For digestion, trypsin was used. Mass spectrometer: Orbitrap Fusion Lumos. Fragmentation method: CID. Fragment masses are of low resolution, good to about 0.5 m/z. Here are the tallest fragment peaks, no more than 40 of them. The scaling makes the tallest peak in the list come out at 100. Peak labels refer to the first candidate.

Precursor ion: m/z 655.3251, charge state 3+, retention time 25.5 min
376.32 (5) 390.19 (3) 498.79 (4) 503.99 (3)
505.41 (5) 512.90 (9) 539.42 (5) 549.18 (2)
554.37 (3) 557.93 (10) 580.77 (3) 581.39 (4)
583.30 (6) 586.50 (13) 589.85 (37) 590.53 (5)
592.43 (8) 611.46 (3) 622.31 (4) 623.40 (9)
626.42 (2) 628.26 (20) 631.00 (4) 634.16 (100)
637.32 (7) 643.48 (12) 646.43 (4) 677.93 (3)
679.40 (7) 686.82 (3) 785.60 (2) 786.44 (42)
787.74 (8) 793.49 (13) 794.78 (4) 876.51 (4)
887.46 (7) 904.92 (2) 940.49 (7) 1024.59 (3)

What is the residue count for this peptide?
13 residues in total.

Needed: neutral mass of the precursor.
In daltons, 1962.953, from (m/z − 1.00728) × 3.

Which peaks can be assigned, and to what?
  376.32 y(1)+ +K(tmt)
  505.41 y(2)+ +E
  592.43 y(3)+ +S
  679.40 y(4)+ +S
  793.49 y(5)+ +N
  940.49 y(6)+ +M(ox)
  539.42 y(7)++ +H
  589.85 y(8)++ +T
  390.19 b(1)+ +(tmt)-C(cam)
  786.44 b(5)+
  887.46 b(6)+ +T
  1024.59 b(7)+ +H
  512.90 b(7)++
  586.50 b(8)++ +M(ox)
  643.48 b(9)++ +N
  686.82 b(10)++ +S
  794.78 b(12)++ +SE

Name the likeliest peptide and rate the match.
(tmt)-C(cam)PLADTHM(ox)NSSEK(tmt), 0.99

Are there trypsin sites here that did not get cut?
No site was missed.

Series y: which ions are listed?
y1, y2, y3, y4, y5, y6, y7 and y8.